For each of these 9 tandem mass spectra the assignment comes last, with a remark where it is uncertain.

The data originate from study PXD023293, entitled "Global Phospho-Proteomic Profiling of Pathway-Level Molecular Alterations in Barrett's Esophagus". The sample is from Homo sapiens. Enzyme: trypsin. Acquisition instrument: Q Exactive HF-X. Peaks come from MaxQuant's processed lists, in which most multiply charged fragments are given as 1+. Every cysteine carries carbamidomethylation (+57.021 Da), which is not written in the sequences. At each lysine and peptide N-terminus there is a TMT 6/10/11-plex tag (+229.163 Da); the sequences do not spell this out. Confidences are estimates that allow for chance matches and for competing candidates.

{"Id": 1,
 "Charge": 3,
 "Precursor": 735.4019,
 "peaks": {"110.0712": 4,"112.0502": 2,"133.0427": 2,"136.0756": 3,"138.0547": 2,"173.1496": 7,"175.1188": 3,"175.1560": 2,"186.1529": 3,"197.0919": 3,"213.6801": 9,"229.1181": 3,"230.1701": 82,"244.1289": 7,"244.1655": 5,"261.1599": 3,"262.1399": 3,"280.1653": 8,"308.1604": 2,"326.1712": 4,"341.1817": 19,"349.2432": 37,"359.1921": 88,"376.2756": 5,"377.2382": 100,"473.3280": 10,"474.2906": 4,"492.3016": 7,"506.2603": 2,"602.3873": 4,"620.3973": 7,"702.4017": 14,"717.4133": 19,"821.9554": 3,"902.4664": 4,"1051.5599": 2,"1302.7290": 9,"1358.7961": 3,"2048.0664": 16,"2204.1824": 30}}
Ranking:
- SVELEDVKFHQCVR (prob. 0.90)
Formula: C91[13C]8H160N24[15N]2O28S
Monoisotopic mass: 2203.1825 Da
Precursor mass error: +0.6 ppm
Neutral mass: 2203.184 Da
Residues the ladder does not order: S1-D6, V7-K8, F9-H10, Q11-V13
Fragment matches:
- 175.1188: y1
- 1302.7290: y8
- 902.4664: b6
- 1358.7961: b8
- 821.9554: b10²⁺
- 2204.1824: prec
- 110.0712: Imm-H
- 133.0427: Imm-C(cam)
- 230.1701: intact tag

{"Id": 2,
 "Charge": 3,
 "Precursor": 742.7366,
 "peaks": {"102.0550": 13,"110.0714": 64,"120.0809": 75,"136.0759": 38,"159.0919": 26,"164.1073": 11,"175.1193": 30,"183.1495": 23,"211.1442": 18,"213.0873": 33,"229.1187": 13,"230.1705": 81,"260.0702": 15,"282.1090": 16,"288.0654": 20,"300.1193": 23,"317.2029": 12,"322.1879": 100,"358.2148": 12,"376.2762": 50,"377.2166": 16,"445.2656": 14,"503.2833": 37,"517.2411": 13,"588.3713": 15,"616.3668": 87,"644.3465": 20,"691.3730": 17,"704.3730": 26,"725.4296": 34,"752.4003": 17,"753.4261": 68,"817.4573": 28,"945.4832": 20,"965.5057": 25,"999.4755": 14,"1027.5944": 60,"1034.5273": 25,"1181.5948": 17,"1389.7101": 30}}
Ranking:
- SWLHPDSFPILGLPDFR (prob. 0.99)
Formula: C104[13C]4H157N24[15N]O26
Monoisotopic mass: 2225.1836 Da
Precursor mass error: +2.0 ppm
Neutral mass: 2225.188 Da
Residues the ladder does not order: P5-D6, S7-F8, P9-I10, G12-D15
Fragment matches:
- 175.1193: y1
- 322.1879: y2
- 704.3730: y6
- 817.4573: y7
- 1027.5944: y9
- 317.2029: b1
- 503.2833: b2
- 616.3668: b3
- 753.4261: b4
- 377.2166: b4²⁺
- 965.5057: b6
- 517.2411: y4-NH3
- 1034.5273: b7-H2O
- 1181.5948: b8-H2O
- 588.3713: a3
- 725.4296: a4
- 183.1495: int PI-CO
- 211.1442: int PI
- 213.0873: int PD
- 282.1090: int PDS-H2O
- 300.1193: int PDS
- 358.2148: int FPI
- 110.0714: Imm-H
- 120.0809: Imm-F
- 159.0919: Imm-W
- 230.1705: intact tag

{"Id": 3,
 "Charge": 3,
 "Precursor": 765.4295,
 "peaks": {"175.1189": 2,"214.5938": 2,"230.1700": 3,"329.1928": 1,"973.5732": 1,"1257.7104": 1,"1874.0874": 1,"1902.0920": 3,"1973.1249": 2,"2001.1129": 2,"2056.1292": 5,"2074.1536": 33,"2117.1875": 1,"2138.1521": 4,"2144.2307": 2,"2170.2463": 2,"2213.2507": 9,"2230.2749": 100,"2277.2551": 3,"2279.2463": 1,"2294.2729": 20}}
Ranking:
- KQEESVQKQEAM[+15.9949]R (prob. 0.90)
Formula: C88[13C]12H171N24[15N]3O31S
Monoisotopic mass: 2293.2669 Da
Precursor mass error: -0.1 ppm
Neutral mass: 2293.267 Da
Residues the ladder does not order: K1-E4, S5-E10
Fragment matches:
- 175.1189: y1
- 973.5732: b4
- 1902.0920: b10
- 1973.1249: b11
- 329.1928: y3-CH4SO
- 1257.7104: y9-CH4SO
- 1874.0874: a10
- 2294.2729: prec
- 230.1700: intact tag

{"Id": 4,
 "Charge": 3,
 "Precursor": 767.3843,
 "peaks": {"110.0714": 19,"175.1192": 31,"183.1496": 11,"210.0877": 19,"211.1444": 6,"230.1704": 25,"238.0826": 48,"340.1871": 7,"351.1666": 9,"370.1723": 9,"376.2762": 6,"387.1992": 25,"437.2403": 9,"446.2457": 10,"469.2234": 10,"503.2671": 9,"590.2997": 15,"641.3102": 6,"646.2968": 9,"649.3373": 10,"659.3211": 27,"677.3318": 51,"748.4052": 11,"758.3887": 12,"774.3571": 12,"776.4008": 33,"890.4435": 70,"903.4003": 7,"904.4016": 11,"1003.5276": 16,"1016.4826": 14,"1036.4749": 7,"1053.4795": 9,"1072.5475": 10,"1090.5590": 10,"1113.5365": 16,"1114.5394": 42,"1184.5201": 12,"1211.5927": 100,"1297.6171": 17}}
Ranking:
- SEGSSVNLSPPLEQCVPDR (prob. 0.99)
Formula: C93[13C]4H159N26[15N]O35S
Monoisotopic mass: 2299.1317 Da
Precursor mass error: -0.3 ppm
Neutral mass: 2299.131 Da
Residues the ladder does not order: S1-E2, C15-V16, P17-D18
Fragment matches:
- 175.1192: y1
- 387.1992: y3
- 646.2968: y5
- 774.3571: y6
- 903.4003: y7
- 1016.4826: y8
- 1113.5365: y9
- 1297.6171: y11
- 446.2457: b2
- 503.2671: b3
- 590.2997: b4
- 677.3318: b5
- 776.4008: b6
- 890.4435: b7
- 1003.5276: b8
- 1090.5590: b9
- 370.1723: y3-NH3
- 659.3211: b5-H2O
- 758.3887: b6-H2O
- 1072.5475: b9-H2O
- 649.3373: a5
- 748.4052: a6
- 183.1496: int PL-CO
- 211.1444: int PL
- 340.1871: int PLE
- 437.2403: int PPLE
- 230.1704: intact tag

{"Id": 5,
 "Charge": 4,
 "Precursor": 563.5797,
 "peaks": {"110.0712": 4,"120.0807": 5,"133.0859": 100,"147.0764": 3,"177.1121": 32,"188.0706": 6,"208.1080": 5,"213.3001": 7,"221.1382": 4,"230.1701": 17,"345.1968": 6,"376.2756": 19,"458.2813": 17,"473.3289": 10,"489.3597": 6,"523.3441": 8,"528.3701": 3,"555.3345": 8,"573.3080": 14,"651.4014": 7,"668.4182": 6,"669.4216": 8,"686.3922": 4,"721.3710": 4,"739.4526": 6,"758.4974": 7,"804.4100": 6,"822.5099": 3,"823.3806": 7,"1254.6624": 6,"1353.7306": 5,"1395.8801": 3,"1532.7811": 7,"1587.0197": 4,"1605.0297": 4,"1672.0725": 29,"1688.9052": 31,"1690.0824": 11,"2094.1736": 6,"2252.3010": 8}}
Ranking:
- YEAAGTLVTLSSAPTAIK (prob. 0.60)
- another sequence or form (prob. 0.40)
Neutral mass: 2250.290 Da
Fragment matches:
- 376.2756: y1
- 489.3597: y2
- 758.4974: y5
- 721.3710: b5
- 804.4100: b6-H2O
- 230.1701: intact tag

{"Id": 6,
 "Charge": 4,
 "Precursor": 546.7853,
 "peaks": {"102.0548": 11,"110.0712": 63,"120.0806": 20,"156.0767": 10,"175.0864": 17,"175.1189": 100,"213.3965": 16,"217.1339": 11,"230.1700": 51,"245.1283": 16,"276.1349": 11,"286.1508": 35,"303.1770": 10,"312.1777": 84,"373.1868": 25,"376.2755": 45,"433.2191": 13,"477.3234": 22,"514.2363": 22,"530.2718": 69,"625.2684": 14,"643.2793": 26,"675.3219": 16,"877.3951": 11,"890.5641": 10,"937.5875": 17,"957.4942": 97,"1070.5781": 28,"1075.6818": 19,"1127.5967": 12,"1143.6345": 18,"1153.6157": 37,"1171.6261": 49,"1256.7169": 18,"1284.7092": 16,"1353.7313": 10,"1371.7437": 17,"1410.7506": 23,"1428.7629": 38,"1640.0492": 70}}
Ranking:
- IGGDRNDITLSGLESDHR (prob. 0.99)
Formula: C87[13C]4H151N28[15N]O33
Monoisotopic mass: 2183.1134 Da
Precursor mass error: -0.6 ppm
Neutral mass: 2183.112 Da
Residues the ladder does not order: I1-D7, S15-D16
Fragment matches:
- 175.1189: y1
- 312.1777: y2
- 514.2363: y4
- 643.2793: y5
- 957.4942: b7
- 1070.5781: b8
- 1171.6261: b9
- 1284.7092: b10
- 1371.7437: b11
- 1428.7629: b12
- 625.2684: y5-H2O
- 1153.6157: b9-H2O
- 1353.7313: b11-H2O
- 1410.7506: b12-H2O
- 1143.6345: a9
- 1256.7169: a10
- 102.0548: Imm-E
- 110.0712: Imm-H
- 230.1700: intact tag

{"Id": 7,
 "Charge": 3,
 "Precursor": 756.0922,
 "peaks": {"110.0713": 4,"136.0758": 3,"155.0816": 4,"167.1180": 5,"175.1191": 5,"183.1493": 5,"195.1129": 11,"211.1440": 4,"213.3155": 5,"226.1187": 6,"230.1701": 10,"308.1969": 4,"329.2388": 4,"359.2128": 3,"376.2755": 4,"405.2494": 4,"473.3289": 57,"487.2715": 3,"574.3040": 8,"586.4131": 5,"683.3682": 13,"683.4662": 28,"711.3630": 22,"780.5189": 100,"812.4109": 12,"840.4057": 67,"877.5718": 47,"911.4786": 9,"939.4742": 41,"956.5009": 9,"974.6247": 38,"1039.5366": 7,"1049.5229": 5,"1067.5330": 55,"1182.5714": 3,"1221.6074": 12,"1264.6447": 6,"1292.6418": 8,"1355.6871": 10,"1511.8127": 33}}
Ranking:
- EQSHEVQPGAPPPPLPK (prob. 0.99)
Formula: C97[13C]8H166N24[15N]2O29
Monoisotopic mass: 2265.2523 Da
Precursor mass error: +1.1 ppm
Neutral mass: 2265.255 Da
Residues the ladder does not order: P8-G9
Fragment matches:
- 376.2755: y1
- 473.3289: y2
- 586.4131: y3
- 683.4662: y4
- 780.5189: y5
- 877.5718: y6
- 974.6247: y7
- 359.2128: b1
- 487.2715: b2
- 574.3040: b3
- 711.3630: b4
- 840.4057: b5
- 939.4742: b6
- 1067.5330: b7
- 1221.6074: b9
- 1292.6418: b10
- 1049.5229: b7-H2O
- 683.3682: a4
- 812.4109: a5
- 911.4786: a6
- 1039.5366: a7
- 1264.6447: a10
- 155.0816: int PG
- 167.1180: int PP-CO
- 183.1493: int PL-CO
- 195.1129: int PP
- 211.1440: int PL
- 226.1187: int QP
- 308.1969: int PPL
- 405.2494: int PPPL
- 110.0713: Imm-H
- 230.1701: intact tag

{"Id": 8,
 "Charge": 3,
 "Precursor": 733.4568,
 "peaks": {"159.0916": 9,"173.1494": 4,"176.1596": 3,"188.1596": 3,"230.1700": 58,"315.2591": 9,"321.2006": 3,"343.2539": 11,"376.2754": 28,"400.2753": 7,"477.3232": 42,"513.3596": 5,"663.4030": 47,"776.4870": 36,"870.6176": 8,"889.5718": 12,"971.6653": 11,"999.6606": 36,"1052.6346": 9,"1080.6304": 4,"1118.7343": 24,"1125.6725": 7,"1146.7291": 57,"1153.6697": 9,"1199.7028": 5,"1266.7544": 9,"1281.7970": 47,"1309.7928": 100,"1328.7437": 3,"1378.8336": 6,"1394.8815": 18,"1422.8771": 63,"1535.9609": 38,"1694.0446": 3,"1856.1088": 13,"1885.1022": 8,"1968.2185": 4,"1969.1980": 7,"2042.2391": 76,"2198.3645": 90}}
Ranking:
- LGLKEFYILWTK (prob. 0.99)
Formula: C100[13C]12H175N18[15N]3O23
Monoisotopic mass: 2197.3483 Da
Precursor mass error: +0.1 ppm
Neutral mass: 2197.349 Da
Residues the ladder does not order: none
Fragment matches:
- 376.2754: y1
- 477.3232: y2
- 663.4030: y3
- 776.4870: y4
- 889.5718: y5
- 1052.6346: y6
- 1199.7028: y7
- 1328.7437: y8
- 1856.1088: y11
- 343.2539: b1
- 400.2753: b2
- 513.3596: b3
- 870.6176: b4
- 999.6606: b5
- 1146.7291: b6
- 1309.7928: b7
- 1422.8771: b8
- 1535.9609: b9
- 315.2591: a1
- 971.6653: a5
- 1118.7343: a6
- 1281.7970: a7
- 1394.8815: a8
- 2198.3645: prec
- 159.0916: Imm-W
- 230.1700: intact tag

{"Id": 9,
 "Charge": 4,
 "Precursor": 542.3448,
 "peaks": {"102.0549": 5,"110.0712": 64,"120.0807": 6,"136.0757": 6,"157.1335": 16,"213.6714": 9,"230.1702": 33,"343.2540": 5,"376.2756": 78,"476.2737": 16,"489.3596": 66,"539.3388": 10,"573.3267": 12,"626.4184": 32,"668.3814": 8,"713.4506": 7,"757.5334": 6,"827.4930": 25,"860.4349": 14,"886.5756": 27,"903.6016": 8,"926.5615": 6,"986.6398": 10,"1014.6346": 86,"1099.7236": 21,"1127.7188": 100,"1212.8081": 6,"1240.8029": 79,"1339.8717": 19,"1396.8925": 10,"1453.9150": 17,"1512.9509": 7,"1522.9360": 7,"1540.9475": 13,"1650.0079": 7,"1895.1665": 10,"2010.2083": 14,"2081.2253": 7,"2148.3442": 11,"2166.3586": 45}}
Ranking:
- KGLEQLLVGGSHLK (prob. 0.99)
Formula: C90[13C]12H175N22[15N]3O25
Monoisotopic mass: 2165.3505 Da
Precursor mass error: -0.2 ppm
Neutral mass: 2165.350 Da
Residues the ladder does not order: K1-L3
Fragment matches:
- 376.2756: y1
- 489.3596: y2
- 626.4184: y3
- 713.4506: y4
- 827.4930: y6
- 926.5615: y7
- 757.5334: b3
- 886.5756: b4
- 1014.6346: b5
- 1127.7188: b6
- 1240.8029: b7
- 1339.8717: b8
- 1396.8925: b9
- 1453.9150: b10
- 1540.9475: b11
- 986.6398: a5
- 1099.7236: a6
- 1212.8081: a7
- 1512.9509: a11
- 2166.3586: prec
- 102.0549: Imm-E
- 110.0712: Imm-H
- 230.1702: intact tag